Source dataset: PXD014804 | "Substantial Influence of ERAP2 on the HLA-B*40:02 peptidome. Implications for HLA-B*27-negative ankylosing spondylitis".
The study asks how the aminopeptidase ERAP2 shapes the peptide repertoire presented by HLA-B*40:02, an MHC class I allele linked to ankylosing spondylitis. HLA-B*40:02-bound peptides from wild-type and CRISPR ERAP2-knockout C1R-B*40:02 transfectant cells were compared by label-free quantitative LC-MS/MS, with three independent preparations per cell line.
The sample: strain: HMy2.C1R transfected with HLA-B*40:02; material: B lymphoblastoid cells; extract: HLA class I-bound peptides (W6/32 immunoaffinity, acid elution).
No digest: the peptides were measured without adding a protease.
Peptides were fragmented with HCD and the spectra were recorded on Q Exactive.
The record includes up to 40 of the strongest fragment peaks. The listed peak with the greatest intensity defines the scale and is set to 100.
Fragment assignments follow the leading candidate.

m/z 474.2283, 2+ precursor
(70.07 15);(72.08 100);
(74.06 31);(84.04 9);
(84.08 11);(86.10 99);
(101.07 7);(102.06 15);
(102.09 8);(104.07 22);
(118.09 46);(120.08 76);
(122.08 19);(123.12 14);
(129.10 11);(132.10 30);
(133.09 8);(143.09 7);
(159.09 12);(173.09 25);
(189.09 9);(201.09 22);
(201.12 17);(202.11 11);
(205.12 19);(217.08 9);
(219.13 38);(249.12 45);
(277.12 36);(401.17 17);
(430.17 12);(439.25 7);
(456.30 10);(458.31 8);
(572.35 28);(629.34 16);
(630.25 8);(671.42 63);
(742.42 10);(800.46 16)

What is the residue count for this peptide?
Residues: 8.

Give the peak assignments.
118.09,y1 +V
219.13,y2 +T
201.09,b2 +AE
630.25,b5 +WDQ
201.12,y2-H2O
173.09,a2
430.17,internal-WDQ
72.08,imm(V)
74.06,imm(T)
84.04,imm(E-H2O)
101.07,imm(Q)
102.06,imm(E)
159.09,imm(W)

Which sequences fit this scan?
AEWDQVTV
Est. probability: 98%
Alternatives: none in contention

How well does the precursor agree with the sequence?
The deviation from the calculated m/z of 474.2271 is +2.6 ppm.

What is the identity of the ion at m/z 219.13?
m/z 219.13, ion y2, the last 2 residues (TV), charge 1+.